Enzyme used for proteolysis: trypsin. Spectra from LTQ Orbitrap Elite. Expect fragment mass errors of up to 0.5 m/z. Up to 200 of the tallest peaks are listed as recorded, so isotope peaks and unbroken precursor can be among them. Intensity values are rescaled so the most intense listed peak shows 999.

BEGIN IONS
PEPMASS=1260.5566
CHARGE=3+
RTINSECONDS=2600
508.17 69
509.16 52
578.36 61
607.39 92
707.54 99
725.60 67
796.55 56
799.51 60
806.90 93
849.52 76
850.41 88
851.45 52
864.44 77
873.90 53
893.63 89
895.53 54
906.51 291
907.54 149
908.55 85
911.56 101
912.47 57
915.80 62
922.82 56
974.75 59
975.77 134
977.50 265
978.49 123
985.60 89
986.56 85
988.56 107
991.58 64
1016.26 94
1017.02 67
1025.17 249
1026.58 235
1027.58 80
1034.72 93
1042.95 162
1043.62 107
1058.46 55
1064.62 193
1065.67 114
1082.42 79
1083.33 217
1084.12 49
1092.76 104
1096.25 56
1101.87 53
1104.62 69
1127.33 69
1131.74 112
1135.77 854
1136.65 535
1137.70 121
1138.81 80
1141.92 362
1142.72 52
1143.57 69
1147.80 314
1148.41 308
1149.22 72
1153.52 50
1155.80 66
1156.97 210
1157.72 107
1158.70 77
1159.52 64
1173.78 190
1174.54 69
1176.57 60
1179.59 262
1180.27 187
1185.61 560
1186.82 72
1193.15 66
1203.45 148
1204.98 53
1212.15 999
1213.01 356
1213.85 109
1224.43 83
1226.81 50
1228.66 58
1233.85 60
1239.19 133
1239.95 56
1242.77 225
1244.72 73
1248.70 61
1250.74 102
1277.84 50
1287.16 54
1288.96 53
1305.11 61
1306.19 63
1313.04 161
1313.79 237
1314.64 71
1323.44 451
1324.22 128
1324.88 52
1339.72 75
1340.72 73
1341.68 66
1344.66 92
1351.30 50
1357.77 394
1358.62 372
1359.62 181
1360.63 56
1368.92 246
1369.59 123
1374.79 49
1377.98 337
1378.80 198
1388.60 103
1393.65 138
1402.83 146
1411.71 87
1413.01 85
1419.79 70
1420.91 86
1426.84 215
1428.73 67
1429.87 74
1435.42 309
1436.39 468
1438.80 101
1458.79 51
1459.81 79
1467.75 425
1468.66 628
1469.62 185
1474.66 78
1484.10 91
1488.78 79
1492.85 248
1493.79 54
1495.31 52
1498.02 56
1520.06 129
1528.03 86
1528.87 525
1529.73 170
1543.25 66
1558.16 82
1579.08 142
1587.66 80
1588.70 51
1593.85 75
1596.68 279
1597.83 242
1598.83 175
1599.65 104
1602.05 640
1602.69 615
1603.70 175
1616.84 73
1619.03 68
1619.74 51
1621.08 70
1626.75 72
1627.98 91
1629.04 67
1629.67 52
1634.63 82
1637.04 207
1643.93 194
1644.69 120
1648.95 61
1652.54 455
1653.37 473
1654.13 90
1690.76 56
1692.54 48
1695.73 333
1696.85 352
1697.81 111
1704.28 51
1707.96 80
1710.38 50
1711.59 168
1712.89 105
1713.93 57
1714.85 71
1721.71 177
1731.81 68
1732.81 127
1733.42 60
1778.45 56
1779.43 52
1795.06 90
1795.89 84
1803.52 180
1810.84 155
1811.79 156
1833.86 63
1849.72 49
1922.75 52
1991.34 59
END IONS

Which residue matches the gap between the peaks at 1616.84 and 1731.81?
They sit 114.97 apart, and that matches aspartate (D) (residue mass 115.03).

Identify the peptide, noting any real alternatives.
LLLHTFADDESDMKDTHDVEGC[+57.0215]DASAGGNAVFGER (0.99)

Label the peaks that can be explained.
607.39 y5; 849.52 y8; 906.51 y9; 977.50 y10; 1064.62 y11; 1135.77 y12; 1250.74 y13; 1467.75 y15; 1596.68 y16; 1695.73 y17; 1810.84 y18; 1025.17 y20 2+; 1212.15 y23 2+; 1313.04 y25 2+; 1377.98 y26 2+; 1435.42 y27 2+; 1492.85 y28 2+; 1602.05 y30 2+; 1652.54 y31 2+; 1147.80 y32 3+; 1833.86 y34 2+; 725.60 b6; 796.55 b7; 911.56 b8; 1026.58 b9; 1242.77 b11; 1357.77 b12; 1488.78 b13; 1616.84 b14; 1731.81 b15; 985.60 b17 2+; 1042.95 b18 2+; 1092.76 b19 2+; 1156.97 b20 2+; 1323.44 b23 2+; 1637.04 b31 2+; 1710.38 b32 2+; 1803.52 b34 2+; 707.54 b6-H2O; 893.63 b8-H2O; 1339.72 b12-H2O; 1714.85 b15-NH3; 1627.98 b31-H2O 2+; 1185.61 b21 2+ or y33 3+; 907.54 y9 iso1; 912.47 b8 iso1; 978.49 y10 iso1; 1027.58 b9 iso1; 1065.67 y11 iso1; 1136.65 y12 iso1; 1340.72 b12-H2O iso1; 1597.83 y16 iso1; 1696.85 y17 iso1; 1811.79 y18 iso1

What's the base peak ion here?
The peak at m/z 1212.15 comes from y23 2+, that is, the last 23 residues (MKDTHDVEGCDASAGGNAVFGER), charge 2+.

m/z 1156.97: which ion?
The peak at m/z 1156.97 is the ion b20 2+, which here means the first 20 residues (LLLHTFADDESDMKDTHDVE), charge 2+.

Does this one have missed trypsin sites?
Yes, 1; the enzyme did not cut after K14.